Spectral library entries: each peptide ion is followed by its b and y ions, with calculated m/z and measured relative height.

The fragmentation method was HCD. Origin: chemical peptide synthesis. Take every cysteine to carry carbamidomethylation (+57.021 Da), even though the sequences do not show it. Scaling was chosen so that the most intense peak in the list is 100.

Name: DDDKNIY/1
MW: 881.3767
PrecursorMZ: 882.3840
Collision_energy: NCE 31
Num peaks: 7
182.081 4 y1
231.061 17 b2
346.088 17 b3
474.183 30 b4
537.303 8 y4
588.226 100 b5
701.310 41 b6

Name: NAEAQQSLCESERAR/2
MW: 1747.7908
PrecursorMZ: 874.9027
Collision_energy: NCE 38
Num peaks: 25
175.119 52 y1
186.087 100 b2
246.156 32 y2
315.130 80 b3
386.167 36 b4
402.257 23 y3
454.206 3 y7 2+
510.748 3 y8 2+
531.300 2 y4
554.264 12 y9 2+
618.332 26 y5
642.284 3 b6
682.323 12 y11 2+
717.841 70 y12 2+
729.316 3 b7
747.374 8 y6
782.363 17 y13 2+
817.881 11 y14 2+
907.405 10 y7
1020.489 8 y8
1107.521 17 y9
1235.580 11 y10
1363.638 3 y11
1434.675 2 y12
1503.649 5 b13

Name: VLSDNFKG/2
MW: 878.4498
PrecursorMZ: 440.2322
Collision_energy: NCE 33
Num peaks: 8
204.134 42 y2
213.160 27 b2
351.203 20 y3
390.698 1 y7 2+
465.246 19 y4
580.273 11 y5
667.305 100 y6
780.389 34 y7

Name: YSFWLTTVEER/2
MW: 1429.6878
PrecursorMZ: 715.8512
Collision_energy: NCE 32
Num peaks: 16
175.119 13 y1
251.103 16 b2
304.162 18 y2
398.171 11 b3
433.204 9 y3
517.269 1 y8 2+
532.273 11 y4
584.250 8 b4
633.320 27 y5
634.320 7 y10 2+
697.334 3 b5
734.368 100 y6
847.452 87 y7
1033.531 49 y8
1180.600 14 y9
1267.632 9 y10

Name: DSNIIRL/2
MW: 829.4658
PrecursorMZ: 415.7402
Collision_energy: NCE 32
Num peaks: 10
132.102 3 y1
203.066 16 b2
257.689 1 y4 2+
288.203 61 y2
317.109 9 b3
401.287 100 y3
430.193 2 b4
514.371 52 y4
628.414 63 y5
715.446 4 y6

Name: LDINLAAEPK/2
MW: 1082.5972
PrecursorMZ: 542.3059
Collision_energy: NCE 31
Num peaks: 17
147.113 41 y1
229.118 80 b2
244.166 97 y2
258.145 7 y5 2+
342.202 9 b3
373.208 9 y3
428.250 16 y8 2+
444.245 36 y4
456.245 22 b4
515.282 90 y5
569.329 10 b5
628.366 56 y6
640.366 5 b6
742.409 100 y7
855.493 62 y8
937.499 12 b9
970.520 48 y9

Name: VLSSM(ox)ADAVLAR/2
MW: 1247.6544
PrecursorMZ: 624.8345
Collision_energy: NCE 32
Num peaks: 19
175.119 20 y1
213.160 72 b2
246.156 17 y2
300.192 13 b3
359.240 28 y3
431.726 17 y8 2+
458.309 18 y4
475.242 15 y9 2+
518.758 9 y10 2+
529.346 47 y5
575.300 10 y11 2+
605.296 1 b6
644.373 52 y6
715.410 87 y7
720.323 2 b7
862.445 26 y8
949.477 31 y9
1036.509 100 y10
1149.593 5 y11

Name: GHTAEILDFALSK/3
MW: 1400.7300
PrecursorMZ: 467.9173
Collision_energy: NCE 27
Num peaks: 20
147.113 5 y1
195.088 7 b2
234.145 20 y2
248.611 1 b5 2+
283.171 5 y5 2+
296.135 5 b3
305.153 1 b6 2+
347.229 15 y3
361.695 3 b7 2+
367.172 7 b4
397.226 5 y7 2+
418.266 22 y4
496.215 59 b5
565.334 35 y5
609.299 92 b6
680.361 100 y6
722.383 5 b7
793.445 24 y7
837.410 9 b8
906.529 1 y8

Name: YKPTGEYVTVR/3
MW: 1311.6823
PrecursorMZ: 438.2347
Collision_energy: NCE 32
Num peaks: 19
175.119 77 y1
195.113 5 b3 2+
274.187 35 y2
292.166 24 b2
338.669 5 b6 2+
375.235 94 y3
412.219 15 y7 2+
420.200 10 b7 2+
474.303 100 y4
490.266 4 b4
511.269 10 y9 2+
547.287 9 b5
575.317 5 y10 2+
637.367 52 y5
676.330 33 b6
766.409 2 y6
823.431 23 y7
839.393 10 b7
924.479 20 y8